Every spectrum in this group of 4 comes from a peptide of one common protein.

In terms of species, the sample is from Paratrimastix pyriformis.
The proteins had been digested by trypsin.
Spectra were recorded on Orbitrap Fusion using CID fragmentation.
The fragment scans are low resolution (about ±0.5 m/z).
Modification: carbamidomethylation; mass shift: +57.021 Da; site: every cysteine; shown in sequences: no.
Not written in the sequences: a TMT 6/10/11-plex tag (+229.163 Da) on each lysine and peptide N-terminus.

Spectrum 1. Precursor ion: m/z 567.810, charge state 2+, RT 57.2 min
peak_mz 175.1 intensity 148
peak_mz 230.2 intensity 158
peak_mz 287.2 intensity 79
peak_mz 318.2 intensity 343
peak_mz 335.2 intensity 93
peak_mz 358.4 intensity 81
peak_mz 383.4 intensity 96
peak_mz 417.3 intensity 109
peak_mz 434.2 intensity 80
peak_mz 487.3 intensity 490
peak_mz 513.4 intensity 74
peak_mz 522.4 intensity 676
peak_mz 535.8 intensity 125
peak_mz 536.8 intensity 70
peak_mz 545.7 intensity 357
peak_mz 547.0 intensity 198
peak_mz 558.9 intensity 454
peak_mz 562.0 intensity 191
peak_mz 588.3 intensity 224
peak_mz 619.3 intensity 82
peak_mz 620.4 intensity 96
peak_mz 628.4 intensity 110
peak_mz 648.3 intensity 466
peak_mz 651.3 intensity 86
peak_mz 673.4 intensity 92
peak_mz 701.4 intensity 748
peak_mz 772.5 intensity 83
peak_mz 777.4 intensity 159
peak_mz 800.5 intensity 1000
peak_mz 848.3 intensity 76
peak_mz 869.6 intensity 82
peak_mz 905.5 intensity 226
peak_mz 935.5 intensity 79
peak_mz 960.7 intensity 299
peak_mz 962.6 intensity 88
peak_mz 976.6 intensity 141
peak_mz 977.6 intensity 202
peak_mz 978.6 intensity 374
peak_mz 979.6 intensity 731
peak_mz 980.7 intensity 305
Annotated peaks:
- y1, 175.1
- b1, 287.2
- y2, 335.2
- b2, 358.4
- y3, 434.2
- b3, 487.3
- precursor-H2O++, 558.9
- b4, 588.3
- y5, 648.3
- a5, 673.4
- b5, 701.4
- a6, 772.5
- y6, 777.4
- b6, 800.5
- y7, 848.3
- b7, 960.7
Interpretation: GAETLVCR (99%)

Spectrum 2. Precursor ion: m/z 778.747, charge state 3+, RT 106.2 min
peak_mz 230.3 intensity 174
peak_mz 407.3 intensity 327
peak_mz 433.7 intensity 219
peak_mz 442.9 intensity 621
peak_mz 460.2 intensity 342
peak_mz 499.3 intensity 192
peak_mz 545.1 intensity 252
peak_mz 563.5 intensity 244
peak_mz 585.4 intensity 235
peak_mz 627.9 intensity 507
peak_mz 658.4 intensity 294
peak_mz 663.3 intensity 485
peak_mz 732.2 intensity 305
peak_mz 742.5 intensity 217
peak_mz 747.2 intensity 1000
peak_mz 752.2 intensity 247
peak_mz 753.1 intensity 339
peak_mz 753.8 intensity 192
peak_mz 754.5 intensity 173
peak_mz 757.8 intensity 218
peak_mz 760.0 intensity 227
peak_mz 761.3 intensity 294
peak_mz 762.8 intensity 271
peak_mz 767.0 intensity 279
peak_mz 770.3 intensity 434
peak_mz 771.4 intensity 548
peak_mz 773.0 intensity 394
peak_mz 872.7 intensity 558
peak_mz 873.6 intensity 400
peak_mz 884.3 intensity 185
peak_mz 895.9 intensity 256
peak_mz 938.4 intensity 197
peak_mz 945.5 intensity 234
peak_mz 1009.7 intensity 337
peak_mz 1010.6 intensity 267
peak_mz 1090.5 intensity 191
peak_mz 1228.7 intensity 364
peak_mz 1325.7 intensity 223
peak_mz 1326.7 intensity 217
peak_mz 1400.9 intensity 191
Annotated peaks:
- b5++, 407.3
- b6++, 442.9
- b2, 460.2
- b7++, 499.3
- y5 or y15-H2O+++, 545.1
- b8++, 563.5
- b9++, 627.9
- y6, 658.4
- b10++, 663.3
- b11++, 732.2
- y7-NH3, 754.5
- y14++, 761.3
- y7, 771.4
- precursor-H2O+++, 773.0
- y8, 872.7
- y8 isotope, 873.6
- b6, 884.3
- b14++, 895.9
- y17++, 938.4
- b15++, 945.5
- y9, 1009.7
- y9 isotope, 1010.6
- b10, 1325.7
- b10 isotope, 1326.7
Interpretation: DDHSEALQEAHTLIVIASR (99%)

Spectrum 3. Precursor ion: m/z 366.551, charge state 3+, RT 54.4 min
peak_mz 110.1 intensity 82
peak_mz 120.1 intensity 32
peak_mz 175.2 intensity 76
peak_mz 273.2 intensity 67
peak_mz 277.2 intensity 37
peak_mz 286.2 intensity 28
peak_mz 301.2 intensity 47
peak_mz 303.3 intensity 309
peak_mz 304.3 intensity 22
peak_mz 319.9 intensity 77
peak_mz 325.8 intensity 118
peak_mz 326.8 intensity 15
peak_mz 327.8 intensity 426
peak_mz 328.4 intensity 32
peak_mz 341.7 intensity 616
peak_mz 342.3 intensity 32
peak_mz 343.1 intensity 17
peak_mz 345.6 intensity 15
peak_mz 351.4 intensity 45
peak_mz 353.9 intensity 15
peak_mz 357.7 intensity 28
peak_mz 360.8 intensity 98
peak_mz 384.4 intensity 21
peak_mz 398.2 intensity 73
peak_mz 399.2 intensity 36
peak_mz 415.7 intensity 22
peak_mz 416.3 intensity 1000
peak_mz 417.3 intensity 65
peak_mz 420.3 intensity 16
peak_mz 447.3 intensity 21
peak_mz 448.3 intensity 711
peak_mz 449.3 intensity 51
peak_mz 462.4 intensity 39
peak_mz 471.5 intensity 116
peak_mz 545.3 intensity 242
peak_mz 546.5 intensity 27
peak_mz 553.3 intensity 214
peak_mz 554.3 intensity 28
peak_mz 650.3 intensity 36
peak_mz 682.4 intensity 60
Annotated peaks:
- imm H, 110.1
- imm F, 120.1
- y1, 175.2
- y4++, 277.2
- y2-NH3, 286.2
- b1, 301.2
- y2, 303.3
- y5++, 325.8
- b4++, 341.7
- precursor-H2O+++, 360.8
- y3, 416.3
- y3 isotope, 417.3
- a2, 420.3
- b2, 448.3
- b2 isotope, 449.3
- b6++, 462.4
- b3, 545.3
- b3 isotope, 546.5
- y4, 553.3
- y4 isotope, 554.3
- y5, 650.3
- b4, 682.4
Interpretation: AFPHIQR (99%)

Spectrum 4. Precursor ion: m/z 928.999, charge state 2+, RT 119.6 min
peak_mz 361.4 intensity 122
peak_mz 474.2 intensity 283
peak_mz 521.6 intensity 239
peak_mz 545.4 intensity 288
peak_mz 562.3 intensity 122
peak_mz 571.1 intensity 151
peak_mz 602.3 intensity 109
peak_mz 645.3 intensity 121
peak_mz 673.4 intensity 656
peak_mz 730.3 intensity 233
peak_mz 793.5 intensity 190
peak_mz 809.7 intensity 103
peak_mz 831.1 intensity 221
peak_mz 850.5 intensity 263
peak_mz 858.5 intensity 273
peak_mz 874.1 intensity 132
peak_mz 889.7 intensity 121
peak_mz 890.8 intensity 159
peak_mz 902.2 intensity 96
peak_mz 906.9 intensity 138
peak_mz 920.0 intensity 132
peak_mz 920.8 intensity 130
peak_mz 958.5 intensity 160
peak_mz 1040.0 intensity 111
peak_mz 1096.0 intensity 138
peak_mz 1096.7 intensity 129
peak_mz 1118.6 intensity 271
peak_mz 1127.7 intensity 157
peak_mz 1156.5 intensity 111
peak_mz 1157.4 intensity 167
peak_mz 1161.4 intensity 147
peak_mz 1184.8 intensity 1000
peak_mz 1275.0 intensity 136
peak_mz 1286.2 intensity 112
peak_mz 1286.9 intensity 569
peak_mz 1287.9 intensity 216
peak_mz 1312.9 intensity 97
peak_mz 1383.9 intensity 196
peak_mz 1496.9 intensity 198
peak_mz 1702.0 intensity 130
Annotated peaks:
- b1 or y2, 361.4
- b2, 474.2
- y4 or b3, 545.4
- b4, 673.4
- y6, 730.3
- precursor-H2O++, 920.0
- y8, 958.5
- b8, 1127.7
- y10, 1184.8
- y11 or b10, 1312.9
- y12, 1383.9
- b12 or y13, 1496.9
Interpretation: MLAQPEVEANLAWR (99%)

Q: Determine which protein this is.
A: Telomere length regulation protein conserved domain-containing protein (PAPYR_6930, A0ABQ8UE57).